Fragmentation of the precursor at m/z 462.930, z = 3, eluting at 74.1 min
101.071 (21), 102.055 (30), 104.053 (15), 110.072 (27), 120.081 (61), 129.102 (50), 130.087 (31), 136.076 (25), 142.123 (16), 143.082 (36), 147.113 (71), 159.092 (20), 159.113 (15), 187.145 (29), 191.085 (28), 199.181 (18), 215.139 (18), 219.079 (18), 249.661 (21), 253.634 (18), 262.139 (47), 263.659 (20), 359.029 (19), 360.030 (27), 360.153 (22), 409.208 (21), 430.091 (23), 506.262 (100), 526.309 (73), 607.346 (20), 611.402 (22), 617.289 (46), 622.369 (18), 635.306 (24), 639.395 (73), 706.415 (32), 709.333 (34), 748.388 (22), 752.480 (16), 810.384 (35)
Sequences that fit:
1) QRLQLLEPFDK | near certain, 99%
Mods: none | Elemental formula: C63H103N17O18 | Intensity explained: 62% | Backbone bonds with an ion: 7 of 10 | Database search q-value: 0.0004 | Organism: Mus musculus | Neutral mass: 1385.768 Da
Annotation: 101.071 a1+, 102.055 imm E, 120.081 imm F, 129.102 y1-H2O+, 130.087 y1-NH3+, 147.113 y1+, 253.634 y4++, 262.139 y2+, 263.659 b4++, 360.153 int. PFD, 409.208 y3+, 506.262 y4+, 526.309 b4+, 611.402 a5+, 617.289 y5-H2O+, 622.369 b5-NH3+, 635.306 y5+, 639.395 b5+, 748.388 y6+, 752.480 b6+

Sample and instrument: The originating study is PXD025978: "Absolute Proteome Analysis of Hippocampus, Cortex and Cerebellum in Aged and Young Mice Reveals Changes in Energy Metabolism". The biological source of the sample is Mus musculus. Sample conditions: strain: C57BL/10J; extract: SDS lysate, MED FASP LysC and trypsin digest. Proteins were cut into peptides with trypsin. Mass spectrometer Q Exactive HF, fragmentation HCD.